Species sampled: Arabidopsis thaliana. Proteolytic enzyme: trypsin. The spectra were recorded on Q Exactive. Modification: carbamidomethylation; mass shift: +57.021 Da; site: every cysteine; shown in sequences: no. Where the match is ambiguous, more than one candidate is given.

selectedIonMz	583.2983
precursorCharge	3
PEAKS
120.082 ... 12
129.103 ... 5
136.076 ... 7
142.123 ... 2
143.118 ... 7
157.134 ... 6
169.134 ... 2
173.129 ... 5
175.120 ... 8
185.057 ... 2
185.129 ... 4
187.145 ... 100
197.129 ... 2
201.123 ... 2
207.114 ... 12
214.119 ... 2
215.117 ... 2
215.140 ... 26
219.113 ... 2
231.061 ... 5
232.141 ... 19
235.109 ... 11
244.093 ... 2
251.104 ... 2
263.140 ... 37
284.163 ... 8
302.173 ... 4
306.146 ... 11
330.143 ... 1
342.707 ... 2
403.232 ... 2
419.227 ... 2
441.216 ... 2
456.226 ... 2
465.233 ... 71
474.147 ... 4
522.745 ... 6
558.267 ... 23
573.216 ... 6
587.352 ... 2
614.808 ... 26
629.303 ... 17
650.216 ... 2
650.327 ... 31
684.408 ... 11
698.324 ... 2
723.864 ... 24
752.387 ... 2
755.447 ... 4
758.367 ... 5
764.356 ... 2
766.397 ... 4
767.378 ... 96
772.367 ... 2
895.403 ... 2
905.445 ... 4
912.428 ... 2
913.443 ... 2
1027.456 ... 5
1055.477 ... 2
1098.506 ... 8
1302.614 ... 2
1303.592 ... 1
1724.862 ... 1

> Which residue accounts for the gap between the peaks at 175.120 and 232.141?
gap=57.021; residue=glycine (G); residue mass=57.021

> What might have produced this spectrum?
TLSFAIADGSRPGNEGR
Probability: 0.99

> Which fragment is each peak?
120.08,immonium F
157.13,internal AI-CO
173.13,internal LS-CO
175.12,y(1)
185.13,internal AI
187.15,a(2)
197.13,b(2)-H2O
201.12,internal LS
207.11,internal SF-CO
215.12,y(2)-NH3
215.14,b(2)
219.11,internal FA
232.14,y(2)
235.11,internal SF
244.09,internal NE
284.16,b(3)-H2O
302.17,b(3)
306.15,internal SFA
456.23,y(9)-H2O²⁺
465.23,y(9)²⁺
522.75,y(10)²⁺
558.27,y(11)²⁺
614.81,y(12)²⁺
629.30,y(6)
650.33,y(13)²⁺
723.86,y(14)²⁺
758.37,y(15)-H2O²⁺
767.38,y(15)²⁺
912.43,y(9)-NH3
1027.46,y(10)-NH3
1098.51,y(11)-NH3

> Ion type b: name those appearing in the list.
b2 and b3.

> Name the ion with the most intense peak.
Peak at m/z 187.145, assigned a(2): the first 2 residues (TL), charge 1+, minus CO.

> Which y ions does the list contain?
y1, y2, y6, y9, y10, y11, y12, y13, y14 and y15.

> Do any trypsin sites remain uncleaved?
It has none.